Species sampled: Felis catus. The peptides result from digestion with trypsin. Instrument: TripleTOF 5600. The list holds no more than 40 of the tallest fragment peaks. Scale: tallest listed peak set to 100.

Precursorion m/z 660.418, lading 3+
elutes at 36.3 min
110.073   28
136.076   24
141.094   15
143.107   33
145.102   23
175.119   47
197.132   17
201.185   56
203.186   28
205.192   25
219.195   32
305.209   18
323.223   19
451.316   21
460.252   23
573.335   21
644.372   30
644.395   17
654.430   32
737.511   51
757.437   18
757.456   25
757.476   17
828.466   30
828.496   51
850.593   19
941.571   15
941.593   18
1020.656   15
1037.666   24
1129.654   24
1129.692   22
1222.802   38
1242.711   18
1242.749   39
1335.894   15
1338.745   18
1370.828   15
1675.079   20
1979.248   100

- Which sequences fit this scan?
  [iTRAQ8plex]-K[iTRAQ8plex]LSTIALALGVER - very high, 99%

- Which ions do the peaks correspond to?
  y1 at 175.12, y4 at 460.25, y5 at 573.34, y6 at 644.37, b1 at 737.51, y7 at 757.46, y8 at 828.50, b2 at 850.59, y9 at 941.57, b4-H2O at 1020.66, y11 at 1129.65, b6 at 1222.80, y12 at 1242.75, b7 at 1335.89, p at 1979.25